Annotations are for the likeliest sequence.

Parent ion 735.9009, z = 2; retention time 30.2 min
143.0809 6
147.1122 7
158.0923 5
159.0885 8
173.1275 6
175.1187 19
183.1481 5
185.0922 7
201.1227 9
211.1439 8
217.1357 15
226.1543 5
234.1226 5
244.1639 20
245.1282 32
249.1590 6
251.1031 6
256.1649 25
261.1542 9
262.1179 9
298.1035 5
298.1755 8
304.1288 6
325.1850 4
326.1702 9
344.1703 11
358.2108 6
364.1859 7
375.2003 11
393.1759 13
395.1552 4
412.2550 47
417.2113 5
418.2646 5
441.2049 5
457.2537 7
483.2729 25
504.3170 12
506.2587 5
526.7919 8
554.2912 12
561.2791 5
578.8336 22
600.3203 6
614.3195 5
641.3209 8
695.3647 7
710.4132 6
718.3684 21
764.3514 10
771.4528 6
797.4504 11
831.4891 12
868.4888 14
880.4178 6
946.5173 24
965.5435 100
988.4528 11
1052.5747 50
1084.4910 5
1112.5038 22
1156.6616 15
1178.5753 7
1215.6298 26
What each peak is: y1 +K 147.11 | y2 +P 244.16 | y4 +PA 412.26 | y7 +ANI 710.41 | y8 +S 797.45 | y9 +A 868.49 | y10 +P 965.54 | y10²⁺ 483.27 | y11 +S 1052.57 | y11²⁺ 526.79 | y12 +Y 1215.63 | b2 +AA 143.08 | b3 +I 256.16 | b5 +YS 506.26 | y2-H2O 226.15 | y3-NH3 298.18 | IP-CO internal 183.15 | SP internal 185.09 | IP internal 211.14 | YS internal 251.10 | NIP internal 325.19 | IYS internal 364.19 | PASAN internal 441.20 | PASANI internal 554.29
Shortlist:
#1 AAIYSPASANIPAPK, 99%
Formula: C67H107N17O20
Mass error: -0.4 ppm
Matched intensity: 51%
Precursor neutral mass: 1469.787 Da
Residues whose order the peaks leave open: A9-I11, P12-A13

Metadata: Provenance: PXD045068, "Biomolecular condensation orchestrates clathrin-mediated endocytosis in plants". The biological source of the sample is Arabidopsis thaliana. Experimental condition: strain: PSB-D; material: cell suspension culture. Enzyme used for proteolysis: trypsin. Instrument = Q Exactive.